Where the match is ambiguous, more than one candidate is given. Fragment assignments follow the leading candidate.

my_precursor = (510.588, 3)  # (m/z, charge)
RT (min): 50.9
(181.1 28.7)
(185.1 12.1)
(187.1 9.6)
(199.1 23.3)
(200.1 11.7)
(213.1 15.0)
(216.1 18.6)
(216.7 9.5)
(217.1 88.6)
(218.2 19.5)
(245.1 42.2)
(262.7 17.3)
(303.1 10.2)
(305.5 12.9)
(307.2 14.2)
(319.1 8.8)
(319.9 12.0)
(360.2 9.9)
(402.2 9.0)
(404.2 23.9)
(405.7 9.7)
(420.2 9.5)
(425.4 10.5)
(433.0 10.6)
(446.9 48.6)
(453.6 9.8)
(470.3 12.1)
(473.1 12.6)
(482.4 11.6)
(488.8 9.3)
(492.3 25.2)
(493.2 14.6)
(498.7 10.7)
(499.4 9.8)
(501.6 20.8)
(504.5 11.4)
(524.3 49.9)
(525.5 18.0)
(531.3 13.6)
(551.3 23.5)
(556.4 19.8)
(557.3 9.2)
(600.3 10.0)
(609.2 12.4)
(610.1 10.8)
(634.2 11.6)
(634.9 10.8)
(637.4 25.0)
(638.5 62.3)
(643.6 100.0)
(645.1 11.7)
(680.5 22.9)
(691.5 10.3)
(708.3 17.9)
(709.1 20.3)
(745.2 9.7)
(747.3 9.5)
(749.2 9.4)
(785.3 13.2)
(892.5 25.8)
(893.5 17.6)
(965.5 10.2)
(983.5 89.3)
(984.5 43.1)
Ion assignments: 218.2 (y2), 404.2 (y4), 551.3 (y5), 638.5 (y6), 785.3 (y7), 983.5 (y9), 492.3 (y9^2), 556.4 (y10^2), 600.3 (y11^2), 643.6 (y12^2), 708.3 (y13^2), 245.1 (b2), 892.5 (b8), 446.9 (b8^2), 217.1 (a2), 893.5 (b8 13C), 984.5 (y9 13C)
Likeliest peptide: DESSKPTFSFSVAK
Confidence: almost certain, 99%
Modifications: none
Formula: C68H104N16O24
Calculated monoisotopic mass: 1528.7409 Da
Bond coverage: 10 of 13
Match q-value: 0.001
Protein match: Nuclear pore complex protein Nup153 (Nup153, E9Q3G8)
Position in protein: 1132-1145
Stretches of unproven order: P6-T7, S11-V12, A13-K14

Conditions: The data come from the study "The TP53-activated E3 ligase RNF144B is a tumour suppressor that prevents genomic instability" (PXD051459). Sample: Mus musculus. The protein sample was treated with trypsin for digestion. Instrument used: Orbitrap Eclipse. Fragmentation used: HCD. The fragment scans are low resolution (about ±0.5 m/z).